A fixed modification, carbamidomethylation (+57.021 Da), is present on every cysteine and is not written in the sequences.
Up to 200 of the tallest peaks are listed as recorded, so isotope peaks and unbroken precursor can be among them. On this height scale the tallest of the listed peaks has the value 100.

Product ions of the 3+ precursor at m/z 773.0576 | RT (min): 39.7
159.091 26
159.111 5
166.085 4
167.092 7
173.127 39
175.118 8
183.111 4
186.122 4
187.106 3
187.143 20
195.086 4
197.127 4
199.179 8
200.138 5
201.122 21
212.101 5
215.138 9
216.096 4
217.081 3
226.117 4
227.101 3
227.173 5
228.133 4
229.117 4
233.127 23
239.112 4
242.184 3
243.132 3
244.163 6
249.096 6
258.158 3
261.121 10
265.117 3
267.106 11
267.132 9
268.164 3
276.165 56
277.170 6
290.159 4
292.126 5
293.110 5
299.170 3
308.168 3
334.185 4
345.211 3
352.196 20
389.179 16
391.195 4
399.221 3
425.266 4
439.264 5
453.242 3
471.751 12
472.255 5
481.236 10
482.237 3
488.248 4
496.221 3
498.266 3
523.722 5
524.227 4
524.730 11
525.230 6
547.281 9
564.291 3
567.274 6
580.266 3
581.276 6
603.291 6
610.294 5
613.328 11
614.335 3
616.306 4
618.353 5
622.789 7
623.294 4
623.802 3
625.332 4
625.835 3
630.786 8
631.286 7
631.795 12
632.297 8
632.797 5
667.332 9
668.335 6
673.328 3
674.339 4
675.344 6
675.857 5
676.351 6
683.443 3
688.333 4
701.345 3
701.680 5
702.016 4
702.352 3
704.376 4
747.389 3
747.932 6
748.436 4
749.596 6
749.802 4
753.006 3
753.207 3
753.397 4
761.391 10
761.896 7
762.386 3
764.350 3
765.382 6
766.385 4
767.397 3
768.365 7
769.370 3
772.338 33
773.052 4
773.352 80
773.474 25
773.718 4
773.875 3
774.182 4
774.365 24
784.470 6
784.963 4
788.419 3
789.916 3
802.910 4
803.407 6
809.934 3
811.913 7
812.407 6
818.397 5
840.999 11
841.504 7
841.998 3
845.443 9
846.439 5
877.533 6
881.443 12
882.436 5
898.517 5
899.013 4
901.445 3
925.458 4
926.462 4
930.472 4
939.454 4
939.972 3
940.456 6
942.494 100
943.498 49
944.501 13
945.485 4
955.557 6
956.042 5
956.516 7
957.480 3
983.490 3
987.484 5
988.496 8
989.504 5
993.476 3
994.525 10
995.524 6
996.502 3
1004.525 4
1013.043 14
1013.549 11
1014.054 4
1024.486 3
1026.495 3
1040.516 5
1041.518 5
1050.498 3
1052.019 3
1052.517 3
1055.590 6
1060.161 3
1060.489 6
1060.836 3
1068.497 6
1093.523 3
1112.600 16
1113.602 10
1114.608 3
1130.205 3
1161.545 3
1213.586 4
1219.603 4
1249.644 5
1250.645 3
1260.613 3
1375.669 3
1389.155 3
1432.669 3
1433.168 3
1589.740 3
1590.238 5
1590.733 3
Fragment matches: imm(W) at 159.091; int HG-CO at 167.092; y1 at 175.118; a2 at 187.143; int HG at 195.086; b2-H2O at 197.127; b2 at 215.138; int DT at 217.081; int HE-CO at 239.112; int HE-H2O at 249.096; y2-H2O at 258.158; int HE at 267.106; int GIP at 268.164; y2 at 276.165; y2 isotope at 277.170; int GLQ at 299.170; int HGI at 308.168; b3-H2O at 334.185; b3 at 352.196; y3 at 391.195; a4 at 453.242; y9 2+ at 471.751; y9 2+ isotope at 472.255; b4 at 481.236; b4 isotope at 482.237; y5 at 547.281; b9 2+ at 603.291; b10-H2O 2+ at 622.789; b10-H2O 2+ isotope at 623.294; y12 2+ at 625.332; y12 2+ isotope at 625.835; b10 2+ at 631.795; b10 2+ isotope at 632.297; b10 2+ 2nd isotope at 632.797; y6 at 675.344; b11 2+ at 688.333; y18 3+ at 701.680; y18 3+ isotope at 702.016; y18 3+ 2nd isotope at 702.352; y14 2+ at 753.397; b13 2+ at 765.382; parent 3+ at 773.052; y7 at 788.419; y15 2+ at 809.934; y8 at 845.443; y8 isotope at 846.439; y9-NH3 at 925.458; b7 at 940.456; y9 at 942.494; y9 isotope at 943.498; y9 2nd isotope at 944.501; y17 2+ at 983.490; a8 at 1040.516; a8 isotope at 1041.518; b8-H2O at 1050.498; y18 2+ at 1052.019; y18 2+ isotope at 1052.517; y10 at 1055.590; b8 at 1068.497; y11 at 1112.600; y11 isotope at 1113.602; y11 2nd isotope at 1114.608; y12 at 1249.644; y12 isotope at 1250.645; b11 at 1375.669
Peptide matches:
#1 TLHEW[+31.9898]LQQHGIPGLQGVDTR, 85%
Modifications: dioxidation on W5 | Elemental formula: C101H157N31O32 | Intensity explained: 40% | Backbone bonds with an ion: 17 of 19 | From protein: Multifunctional protein CAD (CAD, P27708)

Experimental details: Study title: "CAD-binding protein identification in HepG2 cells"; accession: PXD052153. Sample source (organism): Homo sapiens. The sample: strain: HepG2; material: cell lysate; genotype: stable expression of FLAG-tagged CAD; treatment: pull-down with bait FLAG-CAD; extract: anti-FLAG M2 affinity purification, on-bead tryptic digest. Proteins were digested with trypsin. Which instrument and fragmentation? Q Exactive and HCD.